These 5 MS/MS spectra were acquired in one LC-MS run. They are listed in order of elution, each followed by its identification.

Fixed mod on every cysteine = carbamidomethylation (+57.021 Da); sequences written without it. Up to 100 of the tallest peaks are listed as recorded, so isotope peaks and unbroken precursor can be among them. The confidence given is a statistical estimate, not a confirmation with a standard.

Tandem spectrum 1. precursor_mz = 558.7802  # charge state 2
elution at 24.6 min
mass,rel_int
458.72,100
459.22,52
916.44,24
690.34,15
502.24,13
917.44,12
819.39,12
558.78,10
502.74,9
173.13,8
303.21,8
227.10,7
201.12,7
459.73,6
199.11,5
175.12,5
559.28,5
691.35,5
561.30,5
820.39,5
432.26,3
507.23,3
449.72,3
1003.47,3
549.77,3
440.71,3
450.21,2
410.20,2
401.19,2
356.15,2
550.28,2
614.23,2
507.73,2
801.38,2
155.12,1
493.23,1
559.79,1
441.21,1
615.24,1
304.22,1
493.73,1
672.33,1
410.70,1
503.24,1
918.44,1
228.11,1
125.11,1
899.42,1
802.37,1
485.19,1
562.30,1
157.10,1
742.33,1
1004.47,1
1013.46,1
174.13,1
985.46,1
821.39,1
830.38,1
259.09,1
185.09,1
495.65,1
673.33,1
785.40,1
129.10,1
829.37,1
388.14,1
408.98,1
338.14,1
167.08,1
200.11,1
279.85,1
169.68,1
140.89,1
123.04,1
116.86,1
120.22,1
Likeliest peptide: LSPEEEEKR
Estimated probability: 99%
Mods: none; Mass error: -0.0 ppm; Matched intensity: 96%; Precursor neutral mass: 1115.546 Da
Matched peaks:
ion	m/z
y1	175.12
y2	303.21
y3	432.26
y4	561.30
y5	690.34
y6	819.39
y6^2	410.20
y7	916.44
y7^2	458.72
y8	1003.47
y8^2	502.24
b2	201.12
y5-H2O	672.33
y6-H2O	801.38
y6-H2O^2	401.19
y7-H2O^2	449.72
y7-NH3^2	450.21
y8-H2O	985.46
y8-H2O^2	493.23
a2	173.13
prec-H2O^2	549.77
prec^2	558.78
int SP-CO	157.10
int SP-H2O	167.08
int SP	185.09
int PE-CO	199.11
int PE	227.10
int EE	259.09
int PEE-H2O	338.14
int PEE	356.15
int EEE	388.14
int PEEE	485.19
int PEEEE	614.23
int PEEEEK	742.33
a2 13C	174.13
int PE-CO 13C	200.11
int PE 13C	228.11
y2 13C	304.22
y6^2 13C	410.70
y7^2 13C	459.22
y7^2 13C2	459.73
y8-H2O^2 13C	493.73
y8^2 13C	502.74
y8^2 13C2	503.24
prec-H2O^2 13C	550.28
prec^2 13C	559.28
prec^2 13C2	559.79
y4 13C	562.30
int PEEEE 13C	615.24
y5 13C	691.35
y6-H2O 13C	802.37
y6 13C	820.39
y6 13C2	821.39
y7 13C	917.44
y7 13C2	918.44
y8 13C	1004.47

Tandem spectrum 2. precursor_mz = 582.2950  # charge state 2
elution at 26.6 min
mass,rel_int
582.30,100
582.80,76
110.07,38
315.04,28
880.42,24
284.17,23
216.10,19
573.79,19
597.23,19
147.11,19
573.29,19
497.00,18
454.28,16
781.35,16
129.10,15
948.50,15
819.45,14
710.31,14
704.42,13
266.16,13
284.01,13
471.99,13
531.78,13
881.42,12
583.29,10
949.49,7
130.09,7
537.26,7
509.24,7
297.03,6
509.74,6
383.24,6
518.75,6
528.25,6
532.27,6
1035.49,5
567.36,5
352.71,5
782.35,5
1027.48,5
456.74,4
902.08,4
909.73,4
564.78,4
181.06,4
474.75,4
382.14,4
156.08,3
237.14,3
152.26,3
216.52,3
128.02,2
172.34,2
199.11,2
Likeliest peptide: TNEDHLAVHK
Estimated probability: 99%
Mods: none; Mass error: +2.0 ppm; Matched intensity: 77%; Precursor neutral mass: 1162.575 Da
Matched peaks:
ion	m/z
y1	147.11
y2	284.17
y4	454.28
y5	567.36
y6	704.42
y6^2	352.71
y7	819.45
y8	948.50
y8^2	474.75
y9^2	531.78
b2	216.10
b5	597.23
b6	710.31
b7	781.35
b8	880.42
b9^2	509.24
y1-H2O	129.10
y1-NH3	130.09
y2-H2O	266.16
prec-H2O^2	573.29
prec-NH3^2	573.79
prec^2	582.30
int VH	237.14
int EDH	382.14
H immonium	110.07
b9^2 13C	509.74
y9^2 13C	532.27
prec^2 13C	582.80
b7 13C	782.35
b8 13C	881.42

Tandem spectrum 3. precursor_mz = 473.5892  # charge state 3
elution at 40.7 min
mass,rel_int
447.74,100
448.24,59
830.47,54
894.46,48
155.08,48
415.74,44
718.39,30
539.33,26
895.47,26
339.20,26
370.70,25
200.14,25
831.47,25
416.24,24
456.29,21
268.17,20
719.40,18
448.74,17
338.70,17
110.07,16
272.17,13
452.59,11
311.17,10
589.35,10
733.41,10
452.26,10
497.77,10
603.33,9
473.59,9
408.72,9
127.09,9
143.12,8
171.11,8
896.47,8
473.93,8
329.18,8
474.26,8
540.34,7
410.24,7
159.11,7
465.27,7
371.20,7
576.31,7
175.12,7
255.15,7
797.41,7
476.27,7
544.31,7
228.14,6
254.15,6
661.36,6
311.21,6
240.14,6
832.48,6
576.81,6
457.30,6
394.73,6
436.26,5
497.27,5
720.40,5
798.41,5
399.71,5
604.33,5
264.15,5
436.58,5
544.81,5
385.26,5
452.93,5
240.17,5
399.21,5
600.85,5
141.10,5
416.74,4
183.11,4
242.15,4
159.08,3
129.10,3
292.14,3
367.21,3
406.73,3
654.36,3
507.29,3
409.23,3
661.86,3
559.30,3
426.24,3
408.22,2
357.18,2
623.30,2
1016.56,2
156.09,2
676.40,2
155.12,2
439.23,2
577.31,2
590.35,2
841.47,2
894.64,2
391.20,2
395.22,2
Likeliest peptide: PGLASVPGHM[+15.9949]ALPR
Estimated probability: 90%
Mods: oxidation on M10; Mass error: -3.0 ppm; Matched intensity: 81%; Protein: Fos-related antigen 2 (FOSL2, P15408); Residues: 86-99; Precursor neutral mass: 1417.746 Da
Matched peaks:
ion	m/z
y1	175.12
y2	272.17
y3	385.26
y4	456.29
y5	603.33
y6^2	370.70
y7	797.41
y7^2	399.21
y8	894.46
y8^2	447.74
y9^2	497.27
y11^2	576.31
y13^2	661.36
b2	155.08
b3	268.17
b4	339.20
b5	426.24
b9^2	408.72
y2-NH3	255.15
y5-CH4SO	539.33
y6-CH4SO	676.40
y6-CH4SO^2	338.70
y7-CH4SO	733.41
y7-CH4SO^2	367.21
y8-CH4SO	830.47
y8-CH4SO^2	415.74
y9-CH4SO^2	465.27
y10-CH4SO	1016.56
y11-CH4SO^2	544.31
b5-H2O	408.22
b6-H2O	507.29
a2	127.09
a3	240.17
a4	311.21
prec-CH4SO^3	452.26
prec^3	473.59
int GL-CO	143.12
int AS	159.08
int GL	171.11
int GLA	242.15
int VPG	254.15
int PGH	292.14
int GLAS	329.18
int PGHM[+15.9949]AL	623.30
H immonium	110.07
b2 13C	156.09
y6^2 13C	371.20
b9^2 13C	409.23
y8-CH4SO^2 13C	416.24
y8-CH4SO^2 13C2	416.74
y8^2 13C	448.24
y8^2 13C2	448.74
prec-CH4SO^3 13C	452.59
prec-CH4SO^3 13C2	452.93
y4 13C	457.30
prec^3 13C	473.93
prec^3 13C2	474.26
y5-CH4SO 13C	540.34
y11-CH4SO^2 13C	544.81
y11^2 13C	576.81
y11^2 13C2	577.31
y5 13C	604.33
y13^2 13C	661.86
y7 13C	798.41
y8-CH4SO 13C	831.47
y8-CH4SO 13C2	832.48
y8 13C	895.47
y8 13C2	896.47

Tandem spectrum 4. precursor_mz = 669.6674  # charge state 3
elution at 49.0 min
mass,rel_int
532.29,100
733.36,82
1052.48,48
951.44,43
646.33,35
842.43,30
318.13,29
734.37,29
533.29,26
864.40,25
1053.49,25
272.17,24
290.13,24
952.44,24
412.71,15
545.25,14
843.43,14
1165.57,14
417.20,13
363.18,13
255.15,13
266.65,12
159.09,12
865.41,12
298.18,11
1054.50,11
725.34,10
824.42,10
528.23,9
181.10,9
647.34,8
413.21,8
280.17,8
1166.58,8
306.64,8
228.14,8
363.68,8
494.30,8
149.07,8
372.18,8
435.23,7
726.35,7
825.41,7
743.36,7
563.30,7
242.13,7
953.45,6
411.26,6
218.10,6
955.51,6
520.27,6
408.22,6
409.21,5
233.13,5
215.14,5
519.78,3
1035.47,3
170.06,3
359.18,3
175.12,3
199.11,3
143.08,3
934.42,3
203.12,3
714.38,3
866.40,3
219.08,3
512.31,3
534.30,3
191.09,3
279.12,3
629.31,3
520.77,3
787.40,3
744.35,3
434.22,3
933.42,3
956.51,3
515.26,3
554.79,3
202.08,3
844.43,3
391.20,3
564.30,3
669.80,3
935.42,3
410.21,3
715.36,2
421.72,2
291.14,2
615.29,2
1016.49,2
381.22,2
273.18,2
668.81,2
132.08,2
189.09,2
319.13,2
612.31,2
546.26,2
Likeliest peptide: WMVQPTVITSMSNPYPR
Estimated probability: 99%
Mods: none; Mass error: +2.5 ppm; Matched intensity: 82%; Protein: Fos-related antigen 2 (FOSL2, P15408); Residues: 62-78; Precursor neutral mass: 2005.980 Da
Matched peaks:
ion	m/z
y1	175.12
y2	272.17
y3	435.23
y4	532.29
y4^2	266.65
y5	646.33
y6	733.36
y7	864.40
y8	951.44
y9	1052.48
y10	1165.57
b2	318.13
b3	417.20
b4	545.25
b6	743.36
b7	842.43
b8	955.51
y2-NH3	255.15
y4-NH3	515.26
y5-NH3	629.31
y8-H2O	933.42
b4-NH3	528.23
b6-H2O	725.34
b7-H2O	824.42
a2	290.13
a6	715.36
int PT-H2O	181.10
int TS	189.09
int SM-CO	191.09
int PT	199.11
int SN	202.08
int IT	215.14
int SM	219.08
int VQ	228.14
int PTV-H2O	280.17
int PTV	298.18
int MVQ	359.18
int PTVI	411.26
int PTVIT	512.31
W immonium	159.09
y2 13C	273.18
a2 13C	291.14
b2 13C	319.13
y4 13C	533.29
y4 13C2	534.30
b4 13C	546.26
y5 13C	647.34
b6-H2O 13C	726.35
y6 13C	734.37
b7 13C	843.43
b7 13C2	844.43
y7 13C	865.41
y8-H2O 13C	934.42
y8-H2O 13C2	935.42
y8 13C	952.44
y8 13C2	953.45
b8 13C	956.51
y9 13C	1053.49
y9 13C2	1054.50
y10 13C	1166.58

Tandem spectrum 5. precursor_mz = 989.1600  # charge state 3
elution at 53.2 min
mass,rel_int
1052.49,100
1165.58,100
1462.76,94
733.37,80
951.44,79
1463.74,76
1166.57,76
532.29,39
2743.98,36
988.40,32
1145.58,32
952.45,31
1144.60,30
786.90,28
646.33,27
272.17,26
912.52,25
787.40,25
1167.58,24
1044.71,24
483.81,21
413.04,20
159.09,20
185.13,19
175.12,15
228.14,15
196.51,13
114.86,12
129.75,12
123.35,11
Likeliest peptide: AITTSQDLQWMVQPTVITSMSNPYPR at M+1
Estimated probability: 85%
Mods: none; Matched intensity: 58%; Protein: Fos-related antigen 2 (FOSL2, P15408); Residues: 53-78; Precursor neutral mass: 2964.458 Da (M+1 peak)
Matched peaks:
ion	m/z
y1	175.12
y2	272.17
y4	532.29
y5	646.33
y6	733.37
y8	951.44
y9	1052.49
y10	1165.58
y13	1462.76
b2	185.13
y14-H2O^2	786.90
int VQ	228.14
W immonium	159.09
y14-H2O^2 13C	787.40

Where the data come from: This one is from Homo sapiens. Peptide fragmentation: HCD.